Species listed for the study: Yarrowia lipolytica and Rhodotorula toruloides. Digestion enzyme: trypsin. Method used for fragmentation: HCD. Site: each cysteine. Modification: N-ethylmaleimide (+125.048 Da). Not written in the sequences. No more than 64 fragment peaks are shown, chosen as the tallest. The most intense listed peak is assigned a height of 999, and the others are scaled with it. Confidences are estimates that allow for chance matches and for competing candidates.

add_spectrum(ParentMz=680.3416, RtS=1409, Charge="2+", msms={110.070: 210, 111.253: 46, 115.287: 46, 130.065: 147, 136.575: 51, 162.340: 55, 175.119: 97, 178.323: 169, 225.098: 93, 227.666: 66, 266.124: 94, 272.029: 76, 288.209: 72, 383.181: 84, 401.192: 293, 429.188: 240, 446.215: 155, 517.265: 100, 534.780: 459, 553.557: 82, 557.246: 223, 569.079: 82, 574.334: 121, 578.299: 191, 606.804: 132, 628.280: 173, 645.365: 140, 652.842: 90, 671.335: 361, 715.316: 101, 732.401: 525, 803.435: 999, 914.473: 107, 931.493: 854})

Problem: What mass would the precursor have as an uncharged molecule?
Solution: Applying (m/z − 1.00728) × 2 yields 1358.669 Da.

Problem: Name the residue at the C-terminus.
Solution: Residue: arginine (R).

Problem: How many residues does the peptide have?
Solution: Residue count: 14.

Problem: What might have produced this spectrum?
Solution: FGSHQASASGAALR [99%]

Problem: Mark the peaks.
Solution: 175.119: y1, 574.334: y6, 645.365: y7, 732.401: y8, 803.435: y9, 931.493: y10, 534.780: y11(2+), 578.299: y12(2+), 606.804: y13(2+), 429.188: b4, 557.246: b5, 628.280: b6, 715.316: b7, 914.473: y10-NH3, 401.192: a4, 671.335: prec-H2O(2+), 225.098: SH internal, 266.124: HQ internal, 110.070: immonium H

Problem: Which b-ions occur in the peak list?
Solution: b4, b5, b6 and b7.

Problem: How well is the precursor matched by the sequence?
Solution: theoretical_mz=680.3418; error=-0.3 ppm.

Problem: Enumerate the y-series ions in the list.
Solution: y1, y6, y7, y8, y9, y10, y11, y12 and y13.

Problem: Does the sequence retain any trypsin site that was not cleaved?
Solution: No.